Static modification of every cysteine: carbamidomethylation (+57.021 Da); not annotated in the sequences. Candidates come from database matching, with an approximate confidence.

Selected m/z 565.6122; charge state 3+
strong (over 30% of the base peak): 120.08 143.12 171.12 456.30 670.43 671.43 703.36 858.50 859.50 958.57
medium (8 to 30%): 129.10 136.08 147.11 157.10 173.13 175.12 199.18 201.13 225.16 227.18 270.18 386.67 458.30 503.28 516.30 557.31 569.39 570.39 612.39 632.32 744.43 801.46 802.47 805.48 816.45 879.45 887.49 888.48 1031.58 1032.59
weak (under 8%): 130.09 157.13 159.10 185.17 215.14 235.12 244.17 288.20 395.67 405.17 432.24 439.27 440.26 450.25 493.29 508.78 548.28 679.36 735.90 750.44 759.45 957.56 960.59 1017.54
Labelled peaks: 175.12 -> y1; 432.24 -> y3; 503.28 -> y4; 632.32 -> y5; 703.36 -> y6; 816.45 -> y7; 887.49 -> y8; 405.17 -> b3; 159.10 -> imm W
Potential peptides:
* CMLSNTTAIAEAWAR 90%
Modifications: only the fixed ones
Chemical formula: C71H115N21O23S2
Mass error: +13.6 ppm
Explained intensity: 14%
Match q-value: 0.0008
Cleavage: one end was not made by the enzyme

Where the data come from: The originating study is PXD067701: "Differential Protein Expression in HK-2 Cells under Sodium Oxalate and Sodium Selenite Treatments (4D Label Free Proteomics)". The sample was obtained from Homo sapiens. Sample details: strain: HK-2; material: cells. The proteins had been digested by trypsin. Fragmentation was carried out by HCD, with Q Exactive as the instrument.